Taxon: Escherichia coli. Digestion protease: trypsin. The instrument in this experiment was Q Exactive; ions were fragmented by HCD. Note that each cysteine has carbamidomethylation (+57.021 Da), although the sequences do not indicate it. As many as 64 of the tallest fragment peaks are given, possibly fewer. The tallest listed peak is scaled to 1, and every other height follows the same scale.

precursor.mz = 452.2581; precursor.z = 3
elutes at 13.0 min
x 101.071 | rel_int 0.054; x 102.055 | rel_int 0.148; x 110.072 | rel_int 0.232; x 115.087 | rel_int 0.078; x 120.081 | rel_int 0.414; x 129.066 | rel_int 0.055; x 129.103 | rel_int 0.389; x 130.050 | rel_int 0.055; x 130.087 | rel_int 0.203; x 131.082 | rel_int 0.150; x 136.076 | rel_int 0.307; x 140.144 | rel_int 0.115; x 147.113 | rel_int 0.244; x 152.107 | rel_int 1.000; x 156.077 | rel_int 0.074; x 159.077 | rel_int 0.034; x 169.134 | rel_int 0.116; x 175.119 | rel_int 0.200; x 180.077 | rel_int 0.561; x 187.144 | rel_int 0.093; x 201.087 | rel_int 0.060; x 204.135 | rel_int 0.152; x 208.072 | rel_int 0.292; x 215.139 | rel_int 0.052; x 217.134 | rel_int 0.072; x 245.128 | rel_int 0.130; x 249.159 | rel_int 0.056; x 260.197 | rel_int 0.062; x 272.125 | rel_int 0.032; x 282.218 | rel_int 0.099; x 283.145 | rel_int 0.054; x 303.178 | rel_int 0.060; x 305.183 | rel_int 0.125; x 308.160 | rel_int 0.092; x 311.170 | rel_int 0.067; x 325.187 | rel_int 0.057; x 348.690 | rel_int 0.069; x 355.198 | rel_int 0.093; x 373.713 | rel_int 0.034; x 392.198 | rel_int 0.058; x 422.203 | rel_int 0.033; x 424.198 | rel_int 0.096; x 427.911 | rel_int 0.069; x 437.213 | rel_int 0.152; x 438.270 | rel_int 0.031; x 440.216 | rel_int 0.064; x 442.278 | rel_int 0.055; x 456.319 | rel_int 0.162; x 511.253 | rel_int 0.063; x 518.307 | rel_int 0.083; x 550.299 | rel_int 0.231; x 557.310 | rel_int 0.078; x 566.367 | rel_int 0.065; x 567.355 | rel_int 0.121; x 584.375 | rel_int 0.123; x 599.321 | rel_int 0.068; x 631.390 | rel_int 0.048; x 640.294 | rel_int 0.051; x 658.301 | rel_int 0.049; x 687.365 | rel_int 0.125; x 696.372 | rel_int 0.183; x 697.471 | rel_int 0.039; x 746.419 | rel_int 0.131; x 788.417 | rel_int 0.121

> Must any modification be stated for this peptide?
Yes - crotonylation on K9.

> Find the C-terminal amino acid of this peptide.
It is lysine (K).

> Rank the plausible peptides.
EKAEAELQK[Crotonyl]LK
How sure: high

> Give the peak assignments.
- y1, 147.113
- y2, 260.197
- y3, 456.319
- y4, 584.375
- y5, 697.471
- b6, 658.301
- y1-H2O, 129.103
- y1-NH3, 130.087
- y4-H2O, 566.367
- y4-NH3, 567.355
- b3-H2O, 311.170
- b4-H2O, 440.216
- b5-H2O, 511.253
- b6-H2O, 640.294
- a1, 102.055
- imm Q, 101.071

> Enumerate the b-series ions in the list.
b6.